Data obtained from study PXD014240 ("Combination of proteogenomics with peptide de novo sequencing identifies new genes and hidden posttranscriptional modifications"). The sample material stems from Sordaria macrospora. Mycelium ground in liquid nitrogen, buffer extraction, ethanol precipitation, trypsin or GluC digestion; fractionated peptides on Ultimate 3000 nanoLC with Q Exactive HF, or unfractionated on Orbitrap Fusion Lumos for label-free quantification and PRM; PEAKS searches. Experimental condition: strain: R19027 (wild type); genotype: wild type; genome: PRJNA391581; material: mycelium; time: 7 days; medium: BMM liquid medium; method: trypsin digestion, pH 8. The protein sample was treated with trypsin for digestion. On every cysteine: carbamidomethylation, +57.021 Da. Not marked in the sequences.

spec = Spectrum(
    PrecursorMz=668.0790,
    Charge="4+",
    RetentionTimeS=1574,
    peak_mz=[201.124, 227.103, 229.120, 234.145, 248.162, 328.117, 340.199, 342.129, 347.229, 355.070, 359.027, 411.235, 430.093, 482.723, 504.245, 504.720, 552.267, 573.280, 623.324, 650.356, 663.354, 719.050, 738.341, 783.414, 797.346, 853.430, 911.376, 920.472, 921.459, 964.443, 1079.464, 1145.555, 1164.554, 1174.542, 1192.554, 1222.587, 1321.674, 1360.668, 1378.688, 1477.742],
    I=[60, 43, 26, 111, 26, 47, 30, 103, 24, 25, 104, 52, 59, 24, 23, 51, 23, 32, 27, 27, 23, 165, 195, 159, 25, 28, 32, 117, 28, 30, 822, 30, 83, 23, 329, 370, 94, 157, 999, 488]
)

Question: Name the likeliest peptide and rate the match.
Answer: APNKPDDPEDIVGVGSSAHGQNHLSK [99%]

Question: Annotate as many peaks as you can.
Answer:
234.145,y(2)+
347.229,y(3)+
783.414,y(7)+
920.472,y(8)+
1222.587,y(12)+
1321.674,y(13)+
1378.688,y(14)+
1477.742,y(15)+
853.430,y(17)++
411.235,b(4)+
623.324,b(6)+
738.341,b(7)+
964.443,b(9)+
482.723,b(9)++
1079.464,b(10)+
1192.554,b(11)+
1360.668,y(14)-H2O+
1174.542,b(11)-H2O+
1164.554,a(11)+
201.124,int. LS
227.103,int. PE
229.120,int. DI
328.117,int. PDD
340.199,int. PNK
342.129,int. DPE